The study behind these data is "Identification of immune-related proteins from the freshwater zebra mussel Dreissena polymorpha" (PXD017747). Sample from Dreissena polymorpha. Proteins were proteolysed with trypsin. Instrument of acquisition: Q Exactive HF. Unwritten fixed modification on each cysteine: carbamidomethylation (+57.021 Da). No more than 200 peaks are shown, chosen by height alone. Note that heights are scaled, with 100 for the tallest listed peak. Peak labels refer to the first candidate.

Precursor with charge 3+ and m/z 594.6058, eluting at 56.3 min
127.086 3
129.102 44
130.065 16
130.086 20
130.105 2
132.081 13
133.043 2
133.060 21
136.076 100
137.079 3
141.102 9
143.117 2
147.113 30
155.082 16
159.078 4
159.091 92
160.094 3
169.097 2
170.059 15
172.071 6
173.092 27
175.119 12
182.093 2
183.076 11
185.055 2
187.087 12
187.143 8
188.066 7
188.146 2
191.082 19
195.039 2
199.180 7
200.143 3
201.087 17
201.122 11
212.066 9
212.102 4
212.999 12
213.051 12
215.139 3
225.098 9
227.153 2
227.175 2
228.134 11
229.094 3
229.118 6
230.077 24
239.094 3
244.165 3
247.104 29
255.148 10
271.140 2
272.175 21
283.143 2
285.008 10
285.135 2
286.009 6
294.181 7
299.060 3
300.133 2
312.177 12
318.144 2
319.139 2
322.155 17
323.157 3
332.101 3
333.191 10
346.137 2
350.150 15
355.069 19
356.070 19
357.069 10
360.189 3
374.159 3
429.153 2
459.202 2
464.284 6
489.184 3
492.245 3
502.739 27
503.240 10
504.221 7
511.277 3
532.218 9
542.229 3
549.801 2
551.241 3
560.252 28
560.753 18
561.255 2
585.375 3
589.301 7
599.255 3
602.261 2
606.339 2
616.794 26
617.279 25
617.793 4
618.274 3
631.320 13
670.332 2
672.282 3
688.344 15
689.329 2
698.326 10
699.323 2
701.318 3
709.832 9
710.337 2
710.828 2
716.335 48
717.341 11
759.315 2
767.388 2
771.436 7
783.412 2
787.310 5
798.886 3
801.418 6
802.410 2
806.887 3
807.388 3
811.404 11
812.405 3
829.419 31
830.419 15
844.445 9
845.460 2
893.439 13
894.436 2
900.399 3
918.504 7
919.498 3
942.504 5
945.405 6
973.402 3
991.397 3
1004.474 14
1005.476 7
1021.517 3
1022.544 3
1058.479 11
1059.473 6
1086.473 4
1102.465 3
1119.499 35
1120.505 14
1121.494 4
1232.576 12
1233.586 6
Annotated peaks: 129.102 is y1-H2O; 130.086 is y1-NH3; 130.105 is y1-H2O M+1; 133.043 is Imm-C(cam); 136.076 is Imm-Y; 137.079 is Imm-Y M+1; 147.113 is y1; 159.091 is Imm-W; 160.094 is Imm-W M+1; 173.092 is a2; 183.076 is b2-H2O; 201.087 is b2; 212.102 is int(PGG); 333.191 is y2; 346.137 is b3-H2O; 374.159 is int(CGR); 489.184 is int(DCGR); 502.739 is y9 2+; 503.240 is y9 2+ M+1; 532.218 is b4-H2O; 551.241 is y10-H2O 2+; 560.252 is y10 2+; 560.753 is y10 2+ M+1; 561.255 is y10 2+ M+2; 616.794 is y11 2+; 631.320 is y6; 701.318 is y12-NH3 2+; 709.832 is y12 2+; 710.337 is y12 2+ M+1; 844.445 is y8; 1004.474 is y9; 1005.476 is y9 M+1; 1102.465 is y10-NH3; 1119.499 is y10; 1120.505 is y10 M+1; 1232.576 is y11; 1233.586 is y11 M+1
Ranking:
1) EAYWIDCGRPGGSWK, probability 99%
Protein's organism: Dreissena polymorpha; Measured neutral mass: 1780.796 Da; Order taken from the database: E1-A2, G8-R9, P10-S13